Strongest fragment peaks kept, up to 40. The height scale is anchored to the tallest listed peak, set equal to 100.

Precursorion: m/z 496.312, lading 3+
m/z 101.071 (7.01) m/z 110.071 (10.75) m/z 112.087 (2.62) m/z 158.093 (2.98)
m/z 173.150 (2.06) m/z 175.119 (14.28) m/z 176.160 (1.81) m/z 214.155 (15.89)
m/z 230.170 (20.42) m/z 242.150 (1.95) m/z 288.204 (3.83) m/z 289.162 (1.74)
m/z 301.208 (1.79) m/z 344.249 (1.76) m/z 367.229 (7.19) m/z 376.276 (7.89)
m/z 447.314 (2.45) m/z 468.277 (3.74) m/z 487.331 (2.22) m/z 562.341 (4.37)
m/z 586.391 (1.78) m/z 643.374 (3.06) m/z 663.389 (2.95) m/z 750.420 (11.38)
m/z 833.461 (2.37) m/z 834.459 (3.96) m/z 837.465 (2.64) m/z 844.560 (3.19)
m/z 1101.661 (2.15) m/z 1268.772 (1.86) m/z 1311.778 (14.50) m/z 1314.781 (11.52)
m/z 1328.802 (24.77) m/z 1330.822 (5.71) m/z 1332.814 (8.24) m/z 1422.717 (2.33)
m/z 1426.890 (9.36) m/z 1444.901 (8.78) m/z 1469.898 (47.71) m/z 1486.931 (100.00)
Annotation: 1486.93 (precursor), 230.17 (tag ion), 175.12 (y1), 101.07 (immonium Q), 844.56 (y5), 643.37 (b3), 158.09 (y1-NH3), 112.09 (immonium R-NH3), 1101.66 (y7), 586.39 (y3-NH3)
Candidates, best first: {"(tmt)-RQEQIAK(tmt)R": "90%"}
Mods: a TMT 6/10/11-plex tag on the N-terminus and a TMT 6/10/11-plex tag on K7
Elemental formula: C58[13C]8H117N19[15N]2O17
Calculated monoisotopic mass: 1485.9145 Da
Matched intensity: 41%
Protein match: Small ribosomal subunit protein eS6 (RPS6, P62753)
Precursor neutral mass: 1485.914 Da
Order taken from the database: Q2-E3, Q4-K7

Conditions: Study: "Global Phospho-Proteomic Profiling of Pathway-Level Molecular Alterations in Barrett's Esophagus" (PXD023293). Species of origin: Homo sapiens. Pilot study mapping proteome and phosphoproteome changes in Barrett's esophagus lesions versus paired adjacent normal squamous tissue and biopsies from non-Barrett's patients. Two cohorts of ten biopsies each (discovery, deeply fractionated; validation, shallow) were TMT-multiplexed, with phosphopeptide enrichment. The sample: material: esophageal biopsy; multiplexed: Barrett's esophagus, paired adjacent normal and non-Barrett's control biopsies. Proteolysis: trypsin. The spectra were recorded on Q Exactive HF-X. Note that fragments of known charge are reported as if singly charged.